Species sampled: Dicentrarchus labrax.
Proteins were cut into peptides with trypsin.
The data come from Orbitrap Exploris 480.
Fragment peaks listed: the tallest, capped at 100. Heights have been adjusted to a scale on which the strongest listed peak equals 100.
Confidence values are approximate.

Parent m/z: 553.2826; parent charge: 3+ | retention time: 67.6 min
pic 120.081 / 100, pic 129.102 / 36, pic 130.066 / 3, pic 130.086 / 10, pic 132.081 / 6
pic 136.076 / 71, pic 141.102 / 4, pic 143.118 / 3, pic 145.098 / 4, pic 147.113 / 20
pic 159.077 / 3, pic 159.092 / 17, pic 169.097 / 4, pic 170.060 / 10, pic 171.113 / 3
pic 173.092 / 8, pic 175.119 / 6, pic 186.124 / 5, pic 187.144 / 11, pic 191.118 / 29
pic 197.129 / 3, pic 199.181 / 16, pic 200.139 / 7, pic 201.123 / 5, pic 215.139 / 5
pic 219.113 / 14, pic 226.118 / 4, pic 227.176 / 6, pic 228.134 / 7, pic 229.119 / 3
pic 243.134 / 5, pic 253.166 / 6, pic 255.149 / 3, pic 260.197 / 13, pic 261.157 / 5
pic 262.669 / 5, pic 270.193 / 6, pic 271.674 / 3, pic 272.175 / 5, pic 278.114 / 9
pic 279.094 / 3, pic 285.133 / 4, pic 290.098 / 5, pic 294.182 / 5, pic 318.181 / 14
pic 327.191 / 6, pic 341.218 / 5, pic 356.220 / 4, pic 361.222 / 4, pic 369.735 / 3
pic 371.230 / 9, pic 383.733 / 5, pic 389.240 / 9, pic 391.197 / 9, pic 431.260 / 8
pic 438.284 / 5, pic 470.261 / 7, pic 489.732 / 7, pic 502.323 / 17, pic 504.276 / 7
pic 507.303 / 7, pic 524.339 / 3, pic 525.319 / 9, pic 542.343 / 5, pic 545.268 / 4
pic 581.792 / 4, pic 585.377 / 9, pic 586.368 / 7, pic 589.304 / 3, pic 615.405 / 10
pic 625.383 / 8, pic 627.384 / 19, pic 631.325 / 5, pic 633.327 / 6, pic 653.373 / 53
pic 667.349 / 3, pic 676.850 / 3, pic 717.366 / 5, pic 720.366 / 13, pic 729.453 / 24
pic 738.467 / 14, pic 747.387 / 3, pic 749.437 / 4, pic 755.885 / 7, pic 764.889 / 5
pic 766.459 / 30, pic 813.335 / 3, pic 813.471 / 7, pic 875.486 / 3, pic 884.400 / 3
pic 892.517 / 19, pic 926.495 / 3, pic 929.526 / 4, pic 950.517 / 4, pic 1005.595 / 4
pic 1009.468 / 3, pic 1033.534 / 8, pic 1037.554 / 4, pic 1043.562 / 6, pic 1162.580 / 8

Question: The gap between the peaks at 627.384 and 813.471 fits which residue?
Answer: For a gap of 186.087, the match is tryptophan (W), with residue mass 186.079.

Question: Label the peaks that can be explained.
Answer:
120.081  imm F
129.102  y1-H2O
191.118  a2
147.113  y1
627.384  y6
159.092  imm W
318.181  y3
219.113  b2
720.366  y13++
130.086  y1-NH3
431.260  y4
755.885  y14++
813.471  y7
633.327  y11++
290.098  internal SSD
261.157  y2
1037.554  y9
950.517  y8
747.387  y14-NH3++
676.850  y12++

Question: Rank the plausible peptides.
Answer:
- FASSDLSHWPVLGNK	99%
Likely interfering peptide: LRPASQLYNIIEIK [z=3] - y2 260.197, b2 270.193, y3 389.240, b4 438.284, y4 502.323, y5 615.405, b6 653.373, y6 729.453, b7 766.459, y7 892.517, b8 929.526, y8 1005.595, b9 1043.562